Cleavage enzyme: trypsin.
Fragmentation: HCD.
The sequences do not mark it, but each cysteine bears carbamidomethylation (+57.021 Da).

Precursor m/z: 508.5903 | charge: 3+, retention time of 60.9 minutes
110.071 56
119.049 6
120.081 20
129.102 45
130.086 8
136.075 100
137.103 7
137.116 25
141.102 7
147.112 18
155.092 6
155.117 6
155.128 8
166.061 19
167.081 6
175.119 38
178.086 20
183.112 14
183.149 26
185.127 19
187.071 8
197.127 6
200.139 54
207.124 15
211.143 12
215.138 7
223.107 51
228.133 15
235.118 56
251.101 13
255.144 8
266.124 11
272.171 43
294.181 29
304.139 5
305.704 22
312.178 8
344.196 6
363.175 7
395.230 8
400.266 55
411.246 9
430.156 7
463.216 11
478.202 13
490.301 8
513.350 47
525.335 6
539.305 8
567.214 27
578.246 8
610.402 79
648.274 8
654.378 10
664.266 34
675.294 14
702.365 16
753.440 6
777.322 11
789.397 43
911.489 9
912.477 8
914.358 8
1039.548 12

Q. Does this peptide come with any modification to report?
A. No reportable modification.

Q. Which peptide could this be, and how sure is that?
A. YSPHQDADPLKPR - 99%

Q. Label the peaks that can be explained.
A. 175.119 [y1]; 272.171 [y2]; 400.266 [y3]; 513.350 [y4]; 610.402 [y5]; 305.704 [y5^2]; 911.489 [y8]; 1039.548 [y9]; 251.101 [b2]; 914.358 [b8]; 255.144 [y2-NH3]; 223.107 [a2]; 183.149 [int. PL-CO]; 187.071 [int. DA]; 207.124 [int. PH-CO]; 211.143 [int. PL]; 235.118 [int. PH]; 266.124 [int. HQ]; 363.175 [int. PHQ]; 430.156 [int. QDAD]; 478.202 [int. PHQD]; 664.266 [int. PHQDAD]; 110.071 [imm H]; 136.075 [imm Y]

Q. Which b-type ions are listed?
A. b2 and b8.

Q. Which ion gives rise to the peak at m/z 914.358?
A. m/z 914.358 represents b8, namely the first 8 residues (YSPHQDAD), charge 1+.